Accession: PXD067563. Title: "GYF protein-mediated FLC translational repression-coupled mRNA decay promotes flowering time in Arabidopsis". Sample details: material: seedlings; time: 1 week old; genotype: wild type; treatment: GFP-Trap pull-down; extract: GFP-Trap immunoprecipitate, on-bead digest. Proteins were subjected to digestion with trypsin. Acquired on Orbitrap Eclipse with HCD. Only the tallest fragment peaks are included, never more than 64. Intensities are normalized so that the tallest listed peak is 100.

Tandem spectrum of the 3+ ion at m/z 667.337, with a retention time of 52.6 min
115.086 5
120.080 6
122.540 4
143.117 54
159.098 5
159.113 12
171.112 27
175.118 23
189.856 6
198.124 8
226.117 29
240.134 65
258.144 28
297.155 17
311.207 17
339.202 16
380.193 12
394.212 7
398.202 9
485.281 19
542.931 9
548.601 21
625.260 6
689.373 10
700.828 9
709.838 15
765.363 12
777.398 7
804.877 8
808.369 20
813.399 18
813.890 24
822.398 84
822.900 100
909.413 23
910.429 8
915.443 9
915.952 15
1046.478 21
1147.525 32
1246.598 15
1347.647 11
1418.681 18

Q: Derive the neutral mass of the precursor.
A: In daltons, 1998.989, from (m/z − 1.00728) × 3.

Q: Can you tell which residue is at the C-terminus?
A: It is arginine (R).

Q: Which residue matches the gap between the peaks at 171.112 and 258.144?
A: Taking the difference yields 87.032, in agreement with serine (S), residue mass 87.032.

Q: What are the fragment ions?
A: 120.080 (Imm-F), 143.117 (a2), 171.112 (b2), 175.118 (y1), 198.124 (int(PQ-CO)), 226.117 (int(PQ)), 240.134 (b3-H2O), 258.144 (b3), 297.155 (int(PQA)), 339.202 (b4-H2O), 398.202 (int(PQAT)), 700.828 (y12-H2O++), 709.838 (y12++), 765.363 (y13-NH3++), 808.369 (y6), 813.399 (y14-H2O++), 813.890 (y14-NH3++), 822.398 (y14++), 822.900 (y14++ M+1), 909.413 (y7), 915.443 (y16++), 915.952 (y16++ M+1), 1046.478 (y8), 1147.525 (y9), 1246.598 (y10), 1347.647 (y11), 1418.681 (y12)

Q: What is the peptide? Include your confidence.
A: GISVPQATVTHTGFQWDR - secure

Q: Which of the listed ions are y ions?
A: y1, y6, y7, y8, y9, y10, y11, y12, y14 and y16.